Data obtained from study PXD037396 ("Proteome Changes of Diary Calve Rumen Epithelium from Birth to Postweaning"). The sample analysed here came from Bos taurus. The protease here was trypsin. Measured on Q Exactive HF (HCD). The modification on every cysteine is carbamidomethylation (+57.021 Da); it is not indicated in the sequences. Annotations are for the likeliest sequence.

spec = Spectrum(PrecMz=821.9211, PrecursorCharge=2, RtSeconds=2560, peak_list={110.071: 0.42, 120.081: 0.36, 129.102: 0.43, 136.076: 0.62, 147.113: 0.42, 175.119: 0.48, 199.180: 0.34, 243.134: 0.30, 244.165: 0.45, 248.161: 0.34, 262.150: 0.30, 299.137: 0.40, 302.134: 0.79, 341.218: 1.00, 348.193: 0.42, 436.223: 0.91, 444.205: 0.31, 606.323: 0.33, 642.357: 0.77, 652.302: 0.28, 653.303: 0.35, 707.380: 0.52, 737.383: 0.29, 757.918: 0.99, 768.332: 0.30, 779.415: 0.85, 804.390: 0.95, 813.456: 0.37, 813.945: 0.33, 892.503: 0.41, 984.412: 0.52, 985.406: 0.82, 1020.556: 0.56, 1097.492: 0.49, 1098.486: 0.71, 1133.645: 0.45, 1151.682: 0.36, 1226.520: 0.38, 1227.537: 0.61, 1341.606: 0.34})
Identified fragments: 147.113: y1 +K | 244.165: y2 +P | 341.218: y3 +P | 299.137: b4 | 129.102: y1-H2O | 707.380: y13-H2O²⁺ | 120.081: immonium F
Peptide: PGGSFSIEEVEVAPPK
ID confidence: tentative
Next best: TLQTVECQHKRSR (speculative)
More than one peptide fits the precursor and some of the fragments.
Neutral mass: 1641.828 Da